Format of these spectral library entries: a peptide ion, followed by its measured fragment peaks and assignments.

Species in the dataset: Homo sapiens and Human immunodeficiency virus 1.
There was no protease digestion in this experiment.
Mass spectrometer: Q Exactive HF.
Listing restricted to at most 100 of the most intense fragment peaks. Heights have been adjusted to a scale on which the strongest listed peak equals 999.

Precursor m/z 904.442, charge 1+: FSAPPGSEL
<pre>
129.1024[51]
169.0970[11] "internal AP"
199.1078[11]
213.5226[12]
227.1024[20]
252.1342[18] "internal PPG"
254.1130[11]
288.1340[13]
339.1660[11] "internal PPGS"
356.1450[14]
396.1876[11]
403.1973[16] "b4"
467.2245[22]
468.2086[27] "internal PPGSE"
502.2502[56] "y5"
557.2717[17] "b6"
578.2926[24]
581.2925[41] "y6-H2O"
599.3025[999] "y6"
621.2983[11]
626.2943[24] "b7-H2O"
644.3032[48] "b7"
652.3308[10] "y7-H2O"
670.3396[112] "y7"
679.3773[11]
691.3763[10]
705.3625[21]
755.3359[21] "b8-H2O"
773.3452[50] "b8"
878.9258[15]
886.4297[31] "precursor-H2O"
</pre>
Conf.: secure

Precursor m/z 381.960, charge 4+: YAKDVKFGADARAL
<pre>
110.0712[27]
119.0491[31]
120.0808[178] "immonium F"
123.1169[38]
129.1023[628]
132.1019[25] "y1"
134.0810[11]
136.0758[213] "immonium Y"
147.0441[15]
166.0862[18]
173.1283[26]
178.0861[19]
182.0813[22]
185.1649[999]
199.1806[25]
200.1390[16]
201.1233[15]
202.1075[44]
203.1389[15] "y2"
205.0971[22]
207.1126[60] "a2"
211.1189[20]
213.1597[273]
213.5184[25]
215.1390[21]
222.1234[16]
227.1752[25]
228.1456[15]
235.1074[20] "b2"
240.1343[149]
243.1337[70]
243.1549[27]
258.1447[49]
276.6548[12]
285.1805[17]
292.1654[11]
293.1494[21]
302.1962[25]
310.1757[445]
333.1970[20]
335.2292[10]
345.2384[12]
356.2175[17]
359.2397[73] "y3"
363.2486[21]
364.1965[22]
371.2288[87]
385.2690[34]
389.2393[20]
421.2079[59]
430.2769[158] "y4"
439.2188[146]
478.2299[34] "b4"
485.2850[16]
488.7782[13]
516.2821[15]
534.2917[27]
545.3035[83] "y5"
552.3020[752]
568.3594[14]
577.2980[17] "b5"
585.3744[26]
665.3860[187]
673.3610[27] "y7"
746.4201[19]
761.4556[34]
763.4338[40]
763.4810[20]
789.4601[29]
817.4537[10]
820.4294[23] "y8"
850.5406[21]
936.5499[13]
947.5505[18]
993.5551[15]
1235.8068[17]
1322.6819[32] "b12"
</pre>
Conf.: secure

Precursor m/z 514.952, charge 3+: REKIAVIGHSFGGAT
<pre>
110.0710[161] "immonium H"
120.0652[553] "y1"
120.0807[121] "immonium F"
122.0808[32]
123.0552[36]
129.1018[150]
130.0497[34]
132.1015[27]
134.0809[27]
136.0617[28]
136.0754[130]
143.1177[21]
156.0764[40]
157.1332[38] "internal IA-CO"
159.1124[54]
165.0543[39]
173.0916[81] "y2-H2O"
182.0807[72]
185.1282[25] "internal IA"
191.1022[47] "y2"
195.0874[36] "internal GH"
207.1125[24]
225.0977[22] "internal HS"
226.1544[21]
229.1541[20]
235.1183[40]
240.1341[20]
272.1346[46]
282.1187[27] "internal GHS"
287.1341[24] "y4-H2O"
319.1105[22]
331.1639[34]
373.1208[32]
393.2668[131]
395.2031[20] "internal IGHS"
400.2297[37]
459.2180[55]
485.3181[39]
486.2083[20]
492.7388[35]
495.3022[53]
501.7437[56]
513.2772[28]
513.3137[66]
556.3555[115]
584.3503[95]
598.4016[33]
614.2670[38]
652.4117[22]
656.3134[25]
658.2924[38] "y7-H2O"
669.4395[329] "a6"
697.4343[179] "b6"
702.3009[20]
715.3135[54] "y8-H2O"
727.3500[45]
733.3247[35] "y8"
762.3867[53]
773.3386[41]
780.3978[117]
782.5230[141] "a7"
798.4089[62]
810.5179[91] "b7"
840.4323[22]
844.3754[24]
846.4088[39] "y9"
860.3705[40]
867.5397[54] "b8"
897.4758[21]
902.4163[30]
913.3943[66]
931.4043[66]
959.4397[35]
976.6019[135] "a9"
1004.5963[230] "b9"
1027.6113[299]
1028.5637[57]
1063.6345[60] "a10"
1073.6189[104] "b10-H2O"
1091.6293[237] "b10"
1126.5717[23]
1182.6355[22]
1192.6912[30]
1210.7013[101] "a11"
1220.6870[63] "b11-H2O"
1238.6968[54] "b11"
1239.6567[115]
1277.7100[24] "b12-H2O"
1295.7192[190] "b12"
1306.7311[32]
1310.6925[86]
1324.7449[173] "a13"
1334.7295[177] "b13-H2O"
1352.7396[999] "b13"
1377.7729[47]
1395.7828[237] "a14"
1405.7660[98] "b14-H2O"
1423.7769[414] "b14"
1441.7859[24]
1524.8242[304]
</pre>
Conf.: secure

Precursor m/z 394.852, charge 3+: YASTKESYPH
<pre>
84.0445[38] "immonium E-H2O"
84.0809[187] "immonium K-NH3"
86.0601[49]
86.0966[107]
91.0543[48]
102.0552[38] "immonium E"
104.0707[314]
110.0715[200] "immonium H"
115.0865[16]
116.0707[21]
119.0491[63]
120.0808[22]
122.0813[33]
129.1023[225]
131.0818[13]
136.0758[982] "immonium Y"
143.0813[15]
147.0441[51]
156.0768[193] "y1"
157.1083[11]
159.0765[12]
165.0546[28]
182.0813[84]
189.0872[16]
197.0921[15]
207.1127[261] "a2"
212.1392[17]
214.8393[11]
215.1026[40]
225.1340[19]
227.1136[14]
230.1499[32]
235.1079[58] "b2"
235.1187[99] "y2-H2O"
240.1340[11]
242.1134[11]
253.1296[245] "y2"
263.1059[20]
267.1338[16]
281.1496[18]
311.6747[10]
321.1758[16]
358.2559[21]
359.2176[12]
385.2374[10]
416.1921[19] "y3"
446.2249[17] "internal STKE"
475.2645[28]
503.2249[62] "y4"
527.2938[24]
530.7784[20]
604.3313[14]
614.2568[49] "y5-H2O"
632.2670[97] "y5"
654.3663[17]
669.3651[13]
696.3192[21]
697.4341[11]
702.3317[55]
709.3983[33]
719.3571[149]
726.4253[32]
743.3348[28] "y6-NH3"
749.3456[21] "b7-H2O"
760.3622[141] "y6"
767.3559[35] "b7"
780.4346[100]
797.4626[152]
815.4159[30]
832.4410[80]
841.4625[25]
851.4246[11]
861.4091[77] "y7"
868.5371[62]
879.5037[18]
896.5294[66]
903.5151[94]
922.4611[20]
930.4300[32]
931.5100[116]
948.4415[175] "y8"
954.5450[18]
997.5894[68]
1001.4677[79] "y9-H2O"
1019.4788[185] "y9"
1019.5151[12]
1025.5842[75]
1032.5532[23]
1034.5623[89]
1061.5337[82]
1078.5618[999]
1145.6349[99]
1163.6149[376]
1180.6525[214]
</pre>
Conf.: secure

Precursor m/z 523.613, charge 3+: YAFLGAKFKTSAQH
<pre>
110.0715[627] "immonium H"
119.0492[39]
120.0809[411] "immonium F"
129.1023[753]
136.0758[837] "immonium Y"
138.0663[36] "y1-H2O"
141.1023[40]
147.0762[25]
150.0586[63]
156.0768[559] "y1"
159.0916[46]
159.1126[150]
166.0862[104]
171.1127[42] "internal LG"
178.1339[32]
183.1492[28]
187.1079[109]
191.1180[39] "internal AF-CO"
200.1392[57] "internal AK"
207.1127[623] "a2"
219.1127[48] "internal AF"
223.1552[358]
225.0982[26]
226.1548[42]
229.1659[32]
233.1648[163] "internal FL-CO"
235.1076[383] "b2"
249.1266[45]
251.1501[316]
257.1237[24]
261.1600[44] "internal FL"
265.1548[55]
267.1086[43] "y2-NH3"
297.1559[31]
315.1665[68]
315.2025[25]
318.1812[38] "internal FLG"
337.1545[63]
347.1826[49]
355.1726[28] "y3"
365.1931[32]
382.1761[135] "b3"
389.2183[28] "internal AFLG"
391.2233[27]
404.2295[30] "internal GAKF"
426.7600[36]
434.2147[35]
440.7573[36]
442.2042[55] "y4"
452.2254[57]
480.2820[68]
517.3132[34]
530.2925[34]
532.3234[26]
534.1266[24]
534.3273[25]
537.3143[45]
543.2523[98] "y5"
547.2987[208]
565.3094[158]
582.3356[105]
611.3515[54]
629.3617[62]
664.3804[31]
668.4451[27]
671.3474[79] "y6"
693.4048[98]
742.4444[38]
744.4159[66]
762.4236[215]
780.4319[170]
791.4398[39]
794.4405[139]
797.4874[65]
818.4155[144] "y7"
833.4989[66]
851.5092[165]
861.4929[103]
868.5613[40]
879.5023[153]
896.5565[49]
897.5143[28]
907.5244[41]
919.4992[92]
946.5099[113] "y8"
1027.5714[47]
1032.5834[61]
1044.5825[444]
1051.5933[26]
1056.5605[57] "y10-H2O"
1074.5681[633] "y10"
1179.6514[106]
1187.6499[487] "y11"
1250.6899[32]
1316.7115[103] "y12-H2O"
1334.7202[999] "y12"
1388.7388[24] "y13-NH3"
1405.7577[460] "y13"
1568.8213[95] "precursor"
1680.9026[95]
</pre>
Conf.: secure